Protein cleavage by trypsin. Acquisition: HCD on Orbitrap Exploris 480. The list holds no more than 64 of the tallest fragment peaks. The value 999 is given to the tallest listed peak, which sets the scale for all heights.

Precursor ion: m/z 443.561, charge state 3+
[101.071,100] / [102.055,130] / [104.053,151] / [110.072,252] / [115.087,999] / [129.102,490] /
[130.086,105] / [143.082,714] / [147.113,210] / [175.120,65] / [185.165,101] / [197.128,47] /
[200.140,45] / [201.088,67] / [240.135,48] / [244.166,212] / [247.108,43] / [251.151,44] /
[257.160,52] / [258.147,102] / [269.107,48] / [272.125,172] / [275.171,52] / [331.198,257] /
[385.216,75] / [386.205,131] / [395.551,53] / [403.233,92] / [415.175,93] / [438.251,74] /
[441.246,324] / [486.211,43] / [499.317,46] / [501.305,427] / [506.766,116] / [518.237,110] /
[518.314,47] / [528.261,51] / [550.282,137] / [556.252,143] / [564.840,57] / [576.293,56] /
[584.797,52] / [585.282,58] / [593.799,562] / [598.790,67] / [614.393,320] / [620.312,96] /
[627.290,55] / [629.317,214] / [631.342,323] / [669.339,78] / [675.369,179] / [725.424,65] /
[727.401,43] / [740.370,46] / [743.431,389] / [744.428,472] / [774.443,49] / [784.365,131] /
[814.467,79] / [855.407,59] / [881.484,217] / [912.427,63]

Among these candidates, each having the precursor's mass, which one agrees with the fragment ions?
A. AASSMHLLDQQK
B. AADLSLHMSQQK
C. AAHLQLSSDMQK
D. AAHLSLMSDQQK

A
Matched b and y ions per candidate: 12 for A, 6 for B, 5 for C and 6 for D.

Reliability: confident, 99%
Ion assignments: {"147.11": "y1", "275.17": "y2", "403.23": "y3", "631.34": "y5", "744.43": "y6", "881.48": "y7", "441.25": "y7(2+)", "506.77": "y8(2+)", "550.28": "y9(2+)", "593.80": "y10(2+)", "629.32": "y11(2+)", "143.08": "b2", "129.10": "y1-18", "130.09": "y1-17", "257.16": "y2-18", "258.15": "y2-17", "386.21": "y3-17", "727.40": "y6-17", "584.80": "y10-18(2+)", "585.28": "y10-17(2+)", "620.31": "y11-18(2+)", "115.09": "a2", "251.15": "internal HL", "269.11": "internal MH", "101.07": "imm Q", "104.05": "imm M", "110.07": "imm H"}
Probably mixed in: AAELGISPK, 2+, precursor 443.26. Ions: y2 244.17, b3 272.13, y3 331.20, y5 501.31, y6 614.39, y7 743.43, y8 814.47